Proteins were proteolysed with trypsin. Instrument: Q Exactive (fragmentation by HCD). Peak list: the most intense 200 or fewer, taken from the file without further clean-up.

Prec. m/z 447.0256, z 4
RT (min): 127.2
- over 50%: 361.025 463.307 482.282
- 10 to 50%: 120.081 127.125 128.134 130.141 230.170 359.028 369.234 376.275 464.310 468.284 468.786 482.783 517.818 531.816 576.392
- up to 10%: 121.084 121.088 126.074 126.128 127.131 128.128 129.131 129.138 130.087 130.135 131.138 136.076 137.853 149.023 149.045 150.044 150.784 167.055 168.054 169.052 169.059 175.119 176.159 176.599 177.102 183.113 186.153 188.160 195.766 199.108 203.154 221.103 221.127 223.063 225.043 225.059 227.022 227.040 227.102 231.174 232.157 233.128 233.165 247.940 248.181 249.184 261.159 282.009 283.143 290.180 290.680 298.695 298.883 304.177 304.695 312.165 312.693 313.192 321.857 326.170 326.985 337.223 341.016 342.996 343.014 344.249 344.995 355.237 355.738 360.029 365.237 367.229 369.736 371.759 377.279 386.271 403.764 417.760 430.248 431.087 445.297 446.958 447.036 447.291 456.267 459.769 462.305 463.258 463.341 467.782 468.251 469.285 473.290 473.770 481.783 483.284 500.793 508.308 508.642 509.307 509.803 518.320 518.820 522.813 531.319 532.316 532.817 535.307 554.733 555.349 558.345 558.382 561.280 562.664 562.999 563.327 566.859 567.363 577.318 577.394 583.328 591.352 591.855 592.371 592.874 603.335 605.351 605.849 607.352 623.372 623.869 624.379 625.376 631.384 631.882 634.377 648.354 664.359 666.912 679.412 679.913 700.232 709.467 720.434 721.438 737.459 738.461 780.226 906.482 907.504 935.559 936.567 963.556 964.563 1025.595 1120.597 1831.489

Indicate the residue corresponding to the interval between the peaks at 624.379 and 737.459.
Gap 113.080: leucine or isoleucine (L/I), residue mass 113.084.

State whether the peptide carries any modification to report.
Yes, as follows: a TMT 6/10/11-plex tag on the N-terminus and a TMT 6/10/11-plex tag on K11.

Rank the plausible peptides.
[TMT6plex]-RTHLPEVFLSK[TMT6plex]
Estimated confidence: high, 99%

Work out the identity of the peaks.
120.08: imm. F, 121.08: imm. F iso1, 126.13: reporter, 127.13: reporter, 127.13: reporter, 128.13: reporter, 128.13: reporter, 129.13: reporter, 129.14: reporter, 130.14: reporter, 130.14: reporter, 131.14: reporter, 199.11: int. PE-CO, 227.10: int. PE, 230.17: intact tag, 231.17: intact tag iso1, 232.16: y2(2+), 233.17: int. FL-CO, 261.16: int. FL, 304.18: b3-NH3(2+), 312.69: b3(2+), 313.19: b3(2+) iso1, 321.86: b6(3+), 326.17: int. PEV, 369.23: b4(2+), 369.74: b4(2+) iso1, 376.28: y1, 377.28: y1 iso1, 386.27: b1, 417.76: b5(2+), 445.30: y2-H2O, 463.31: y2, 464.31: y2 iso1, 473.77: b6-NH3(2+), 482.28: b6(2+), 482.78: b6(2+) iso1, 483.28: b6(2+) iso2, 522.81: b7-H2O(2+), 531.82: b7(2+), 532.32: b7(2+) iso1, 532.82: b7(2+) iso2, 558.38: y3-H2O, 576.39: y3, 577.39: y3 iso1, 605.35: b8(2+), 605.85: b8(2+) iso1, 607.35: b3-NH3, 624.38: b3, 709.47: a4, 720.43: b4-NH3, 721.44: b4-NH3 iso1, 737.46: b4, 738.46: b4 iso1, 935.56: a6, 936.57: a6 iso1, 963.56: b6, 964.56: b6 iso1